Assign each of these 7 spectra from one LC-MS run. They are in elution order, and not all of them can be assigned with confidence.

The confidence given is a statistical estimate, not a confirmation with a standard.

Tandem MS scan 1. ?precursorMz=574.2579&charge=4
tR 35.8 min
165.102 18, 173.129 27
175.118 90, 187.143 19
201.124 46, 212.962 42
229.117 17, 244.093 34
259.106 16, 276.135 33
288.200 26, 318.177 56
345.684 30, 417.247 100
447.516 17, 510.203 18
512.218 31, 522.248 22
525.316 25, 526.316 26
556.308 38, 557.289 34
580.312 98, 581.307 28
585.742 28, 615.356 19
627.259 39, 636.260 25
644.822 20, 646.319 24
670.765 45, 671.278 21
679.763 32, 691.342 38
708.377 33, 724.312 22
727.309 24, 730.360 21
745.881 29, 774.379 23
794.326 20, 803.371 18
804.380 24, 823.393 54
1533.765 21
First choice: FQSSHHPSDM[Oxidation]TSLDQYVE[Methyl]R (prob. 90%)
Fragment ions:
175.118 → y1
318.177 → y2
417.247 → y3
580.312 → y4
708.377 → y5
823.393 → y6
276.135 → b2
724.312 → b6
512.218 → b9++
585.742 → b10++
636.260 → b11++
679.763 → b12++
691.342 → y5-NH3
345.684 → y5-H2O++
259.106 → b2-NH3
803.371 → b7-H2O
627.259 → b11-H2O++
670.765 → b12-H2O++
727.309 → b13-H2O++
173.129 → SL-CO internal
201.124 → SL internal
229.117 → LD internal
244.093 → DQ internal

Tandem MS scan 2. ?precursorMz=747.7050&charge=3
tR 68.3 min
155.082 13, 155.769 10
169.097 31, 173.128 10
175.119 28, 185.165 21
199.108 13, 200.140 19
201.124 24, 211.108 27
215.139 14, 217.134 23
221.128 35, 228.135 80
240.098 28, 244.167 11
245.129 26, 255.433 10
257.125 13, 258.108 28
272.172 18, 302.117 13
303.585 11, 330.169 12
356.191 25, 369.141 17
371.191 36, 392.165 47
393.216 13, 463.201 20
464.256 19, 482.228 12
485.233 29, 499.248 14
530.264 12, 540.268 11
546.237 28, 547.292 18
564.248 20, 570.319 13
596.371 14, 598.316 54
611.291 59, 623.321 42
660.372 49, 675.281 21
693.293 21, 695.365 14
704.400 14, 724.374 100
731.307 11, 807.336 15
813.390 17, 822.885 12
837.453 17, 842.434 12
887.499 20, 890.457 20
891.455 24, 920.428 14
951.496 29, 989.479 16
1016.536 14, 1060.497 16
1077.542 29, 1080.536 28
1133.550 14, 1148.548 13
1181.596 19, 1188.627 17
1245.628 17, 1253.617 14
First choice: VQQELPFM[Oxidation]ATENIIMAM[Dioxidation]VK (prob. 65%) or VQQELPFM[Oxidation]ATENIIM[Dioxidation]AMVK (prob. 25%)
Fragment ions under the best match:
611.291 → y5
724.374 → y6
837.453 → y7
951.496 → y8
1080.536 → y9
1181.596 → y10
228.135 → b2
356.191 → b3
485.233 → b4
598.316 → b5
695.365 → b6
842.434 → b7
989.479 → b8
1060.497 → b9
813.390 → y14-H2O++
211.108 → b2-NH3
200.140 → a2
570.319 → a5
371.191 → QEL internal
392.165 → PFM[Oxidation] internal
463.201 → PFM[Oxidation]A internal
499.248 → QQEL internal
564.248 → PFM[Oxidation]AT internal

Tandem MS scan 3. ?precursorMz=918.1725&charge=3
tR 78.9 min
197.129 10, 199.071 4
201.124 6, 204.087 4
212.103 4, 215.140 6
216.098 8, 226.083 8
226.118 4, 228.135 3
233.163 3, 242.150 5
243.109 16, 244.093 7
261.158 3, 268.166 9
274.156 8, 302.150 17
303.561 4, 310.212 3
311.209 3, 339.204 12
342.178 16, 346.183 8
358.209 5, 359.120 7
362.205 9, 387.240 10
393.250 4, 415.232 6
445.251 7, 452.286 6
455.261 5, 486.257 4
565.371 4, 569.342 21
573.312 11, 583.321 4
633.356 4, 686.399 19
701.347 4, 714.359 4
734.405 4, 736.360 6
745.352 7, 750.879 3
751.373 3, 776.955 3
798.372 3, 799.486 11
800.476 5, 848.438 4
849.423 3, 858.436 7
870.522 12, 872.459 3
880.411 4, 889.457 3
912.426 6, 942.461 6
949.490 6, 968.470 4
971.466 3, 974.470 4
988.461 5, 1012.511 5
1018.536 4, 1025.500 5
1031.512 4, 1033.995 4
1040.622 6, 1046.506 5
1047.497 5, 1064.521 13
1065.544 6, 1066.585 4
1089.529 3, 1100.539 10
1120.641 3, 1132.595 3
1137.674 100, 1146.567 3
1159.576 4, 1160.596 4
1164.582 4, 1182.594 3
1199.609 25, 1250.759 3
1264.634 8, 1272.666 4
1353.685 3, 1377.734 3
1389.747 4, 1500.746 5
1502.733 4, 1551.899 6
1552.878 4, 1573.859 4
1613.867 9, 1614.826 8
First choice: NQVIQMKEEVPGFIPGLAILQVGNR at M+2 (prob. 99%)
Fragment ions:
346.183 → y3
445.251 → y4
573.312 → y5
686.399 → y6
799.486 → y7
870.522 → y8
1040.622 → y10
1137.674 → y11
569.342 → y11++
1250.759 → y12
1551.899 → y15
243.109 → b2
342.178 → b3
455.261 → b4
583.321 → b5
714.359 → b6
486.257 → b8++
1100.539 → b9
1199.609 → b10
1353.685 → b12
1500.746 → b13
750.879 → b13++
1120.641 → y11-NH3
226.083 → b2-NH3
1182.594 → b10-NH3
197.129 → VP internal
228.135 → QV internal
233.163 → FI-CO internal
242.150 → IQ internal
261.158 → FI internal
268.166 → IPG internal
302.150 → PGF internal
339.204 → PGLA internal
415.232 → PGFI internal
452.286 → PGLAI internal
565.371 → PGLAIL internal

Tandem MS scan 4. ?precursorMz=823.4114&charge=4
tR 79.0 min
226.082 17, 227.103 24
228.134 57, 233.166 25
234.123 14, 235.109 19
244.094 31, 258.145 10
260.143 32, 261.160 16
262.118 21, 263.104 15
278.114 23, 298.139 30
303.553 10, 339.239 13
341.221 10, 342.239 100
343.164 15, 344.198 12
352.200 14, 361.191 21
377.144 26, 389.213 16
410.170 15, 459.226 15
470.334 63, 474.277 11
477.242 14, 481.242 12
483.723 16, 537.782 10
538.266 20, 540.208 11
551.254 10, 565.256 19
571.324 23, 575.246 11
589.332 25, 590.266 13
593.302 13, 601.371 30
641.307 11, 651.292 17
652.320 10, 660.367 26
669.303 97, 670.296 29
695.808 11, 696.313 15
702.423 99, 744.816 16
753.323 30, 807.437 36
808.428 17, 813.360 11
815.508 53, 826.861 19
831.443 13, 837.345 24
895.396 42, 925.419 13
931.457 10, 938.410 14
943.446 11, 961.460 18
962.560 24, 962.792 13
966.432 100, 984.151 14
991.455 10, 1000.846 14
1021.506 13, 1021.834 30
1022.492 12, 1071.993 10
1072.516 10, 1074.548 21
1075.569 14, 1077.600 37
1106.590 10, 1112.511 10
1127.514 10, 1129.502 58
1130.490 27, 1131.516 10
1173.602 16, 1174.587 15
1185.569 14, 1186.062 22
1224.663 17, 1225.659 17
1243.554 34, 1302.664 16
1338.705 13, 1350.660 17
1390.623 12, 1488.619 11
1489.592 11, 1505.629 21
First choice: VQLSGPQ[Deamidated]EAEKYVLHM[Oxidation]IEDGEIFASINQK (prob. 35%) or VQLSGPQEAEKYVLHM[Oxidation]IEDGEIFASINQK at M+1 (prob. 25%)
Fragment ions under the best match:
389.213 → y3
589.332 → y5
660.367 → y6
807.437 → y7
1106.590 → y10
1350.660 → y12
984.151 → y26+++
1021.834 → y27+++
228.134 → b2
341.221 → b3
1186.062 → b21++
258.145 → y2-NH3
571.324 → y5-H2O
1022.492 → b10-H2O

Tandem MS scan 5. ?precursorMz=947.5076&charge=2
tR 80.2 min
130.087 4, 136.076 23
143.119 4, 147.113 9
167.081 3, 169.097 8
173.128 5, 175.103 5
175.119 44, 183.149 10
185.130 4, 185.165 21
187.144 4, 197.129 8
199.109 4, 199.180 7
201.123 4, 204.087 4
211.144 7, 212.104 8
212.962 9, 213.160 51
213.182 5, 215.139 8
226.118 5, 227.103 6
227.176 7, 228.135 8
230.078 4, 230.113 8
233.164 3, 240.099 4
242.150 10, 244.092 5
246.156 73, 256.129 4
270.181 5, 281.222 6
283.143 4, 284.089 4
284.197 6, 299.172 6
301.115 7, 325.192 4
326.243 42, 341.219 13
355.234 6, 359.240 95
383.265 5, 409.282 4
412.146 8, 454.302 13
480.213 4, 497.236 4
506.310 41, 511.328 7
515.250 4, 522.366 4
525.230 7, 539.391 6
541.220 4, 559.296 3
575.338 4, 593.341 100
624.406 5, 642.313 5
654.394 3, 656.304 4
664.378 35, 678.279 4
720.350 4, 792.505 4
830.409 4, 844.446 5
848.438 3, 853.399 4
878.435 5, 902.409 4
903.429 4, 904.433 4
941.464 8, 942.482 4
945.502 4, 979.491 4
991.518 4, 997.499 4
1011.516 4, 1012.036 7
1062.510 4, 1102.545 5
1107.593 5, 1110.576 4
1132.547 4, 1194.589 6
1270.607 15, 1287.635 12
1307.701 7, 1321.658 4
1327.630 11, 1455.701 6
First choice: IVLLGAGPASISC[Trioxidation]ASFLAR (prob. 85%)
Fragment ions:
175.119 → y1
246.156 → y2
359.240 → y3
506.310 → y4
593.341 → y5
664.378 → y6
902.409 → y8
1270.607 → y12
1327.630 → y13
1455.701 → y15
213.160 → b2
326.243 → b3
624.406 → b7
792.505 → b9
575.338 → y5-H2O
185.165 → a2
169.097 → PA internal
173.128 → SI-CO internal
185.130 → LA internal
199.180 → LL-CO internal
201.123 → SI internal
226.118 → AGP internal
227.176 → LL internal
242.150 → LGA internal
256.129 → PAS internal
284.197 → LLG internal
299.172 → LGAG internal
355.234 → LLGA internal
383.265 → VLLG internal

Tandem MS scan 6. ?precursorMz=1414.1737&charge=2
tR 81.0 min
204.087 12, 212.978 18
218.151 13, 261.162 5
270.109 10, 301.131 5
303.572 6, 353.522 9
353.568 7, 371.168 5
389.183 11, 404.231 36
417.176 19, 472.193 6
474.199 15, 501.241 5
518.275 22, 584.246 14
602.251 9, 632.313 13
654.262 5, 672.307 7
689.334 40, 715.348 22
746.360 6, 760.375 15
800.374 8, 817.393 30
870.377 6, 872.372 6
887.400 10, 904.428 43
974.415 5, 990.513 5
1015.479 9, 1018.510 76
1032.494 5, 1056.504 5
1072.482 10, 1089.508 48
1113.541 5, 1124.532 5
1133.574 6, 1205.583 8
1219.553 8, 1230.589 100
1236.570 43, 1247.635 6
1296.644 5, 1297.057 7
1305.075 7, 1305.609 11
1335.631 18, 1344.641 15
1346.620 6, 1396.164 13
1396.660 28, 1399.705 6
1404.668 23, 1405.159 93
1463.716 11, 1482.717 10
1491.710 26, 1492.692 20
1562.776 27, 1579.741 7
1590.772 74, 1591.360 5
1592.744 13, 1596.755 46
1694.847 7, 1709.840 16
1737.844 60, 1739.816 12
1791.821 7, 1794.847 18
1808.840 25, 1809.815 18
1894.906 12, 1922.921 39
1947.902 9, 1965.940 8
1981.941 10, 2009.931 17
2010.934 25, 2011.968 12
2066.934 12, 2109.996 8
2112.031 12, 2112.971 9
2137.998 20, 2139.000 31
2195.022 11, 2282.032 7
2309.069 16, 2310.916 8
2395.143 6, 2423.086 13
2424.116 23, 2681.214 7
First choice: SGPFGQLFRPDNFIFGQ[Deamidated]TGAGNNWAK (prob. 80%) or SGPFGQLFRPDN[Deamidated]FIFGQTGAGNNWAK (prob. 5%)
Fragment ions under the best match:
218.151 → y2
404.231 → y3
518.275 → y4
632.313 → y5
689.334 → y6
760.375 → y7
817.393 → y8
389.183 → b4
990.513 → b9
1463.716 → b13
2010.934 → b18
2139.000 → b20
2424.116 → b23
1305.609 → b24++
2681.214 → b25
501.241 → y4-NH3
672.307 → y6-NH3
800.374 → y8-NH3
371.168 → b4-H2O
1089.508 → b21-H2O++
1405.159 → prec-H2O++
472.193 → GNNW internal
474.199 → PDNF internal

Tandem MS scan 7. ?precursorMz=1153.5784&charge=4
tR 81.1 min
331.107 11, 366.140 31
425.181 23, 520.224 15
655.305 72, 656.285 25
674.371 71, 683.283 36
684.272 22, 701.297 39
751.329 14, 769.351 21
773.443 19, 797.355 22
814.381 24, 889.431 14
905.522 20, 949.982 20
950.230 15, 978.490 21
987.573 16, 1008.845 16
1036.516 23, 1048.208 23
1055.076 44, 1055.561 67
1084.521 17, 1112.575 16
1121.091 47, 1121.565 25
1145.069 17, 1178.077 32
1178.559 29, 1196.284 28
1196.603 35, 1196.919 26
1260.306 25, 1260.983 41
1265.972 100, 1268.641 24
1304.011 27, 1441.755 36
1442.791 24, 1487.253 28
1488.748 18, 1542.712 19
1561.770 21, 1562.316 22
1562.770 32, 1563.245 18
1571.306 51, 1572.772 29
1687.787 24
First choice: EFFNYLPLSNQDPAPVLEC[Propionamide]HDPSDRLVPELDTIVPLESTK at M+2 (prob. 85%)
Fragment ions:
674.371 → y6
773.443 → y7
987.573 → y9
1441.755 → y13
905.522 → y16++
1055.076 → y19++
1112.575 → y20++
1487.253 → y26++
1571.306 → y28++
1265.972 → y34+++
701.297 → b5
814.381 → b6
1562.316 → y28-H2O++
1562.770 → y28-NH3++
520.224 → b4-H2O
683.283 → b5-H2O
684.272 → b5-NH3
797.355 → b6-NH3
425.181 → FNY internal
655.305 → PLSNQD internal

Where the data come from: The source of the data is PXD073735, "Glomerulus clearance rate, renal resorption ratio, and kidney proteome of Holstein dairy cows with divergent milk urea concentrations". Sample: Bos taurus. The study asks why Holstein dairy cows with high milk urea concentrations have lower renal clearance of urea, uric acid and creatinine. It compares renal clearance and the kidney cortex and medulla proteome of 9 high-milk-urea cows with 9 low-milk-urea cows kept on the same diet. Sample conditions: strain: German Holstein; material: kidney cortex and medulla; medium: total mixed ration, 15% crude protein. The proteins were cleaved with trypsin. Measurements were performed with Q Exactive HF as the instrument.